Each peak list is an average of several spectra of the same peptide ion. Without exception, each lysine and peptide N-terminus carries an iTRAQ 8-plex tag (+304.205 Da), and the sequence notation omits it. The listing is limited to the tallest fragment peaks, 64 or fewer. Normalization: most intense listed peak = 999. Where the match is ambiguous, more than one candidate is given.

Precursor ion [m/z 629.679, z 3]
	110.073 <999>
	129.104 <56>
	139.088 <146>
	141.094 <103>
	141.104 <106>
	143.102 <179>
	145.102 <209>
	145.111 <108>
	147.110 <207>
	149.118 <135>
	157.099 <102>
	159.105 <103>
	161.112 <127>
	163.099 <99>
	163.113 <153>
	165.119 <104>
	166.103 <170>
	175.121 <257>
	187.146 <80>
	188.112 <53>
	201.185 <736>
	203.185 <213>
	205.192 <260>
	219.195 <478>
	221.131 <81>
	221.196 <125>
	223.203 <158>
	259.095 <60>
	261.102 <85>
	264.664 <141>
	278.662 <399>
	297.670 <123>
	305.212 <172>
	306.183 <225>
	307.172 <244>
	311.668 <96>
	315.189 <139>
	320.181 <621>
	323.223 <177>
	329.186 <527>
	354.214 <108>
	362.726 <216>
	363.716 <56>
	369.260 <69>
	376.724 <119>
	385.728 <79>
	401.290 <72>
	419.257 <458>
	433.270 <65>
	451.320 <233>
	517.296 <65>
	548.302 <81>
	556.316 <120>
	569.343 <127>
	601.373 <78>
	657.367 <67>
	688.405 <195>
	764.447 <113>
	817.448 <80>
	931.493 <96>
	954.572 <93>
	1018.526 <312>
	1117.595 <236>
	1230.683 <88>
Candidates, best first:
- NHTIVSNESAEIIR (99%)
Formula: C73[13C]7H135N24[15N]O27
Explained intensity: 42%
Bonds covered: 11 of 13
Protein match: Glutathionyl-hydroquinone reductase YqjG (yqjG, P42620)
Residues: 141-154
Species: Escherichia coli
Order not shown by the fragments: A10-E11
Annotated peaks: [(175.121, "y1"), (401.290, "y3"), (601.373, "y5"), (688.405, "y6"), (817.448, "y7"), (931.493, "y8"), (1018.526, "y9"), (1117.595, "y10"), (1230.683, "y11"), (419.257, "b1"), (556.316, "b2"), (278.662, "b2++"), (657.367, "b3"), (329.186, "b3++"), (385.728, "b4++"), (320.181, "b3-H2O++"), (376.724, "b4-H2O++"), (110.073, "immonium H"), (305.212, "intact tag")]

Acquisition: The biological source of the sample is Escherichia coli. Fragmentation was done with HCD.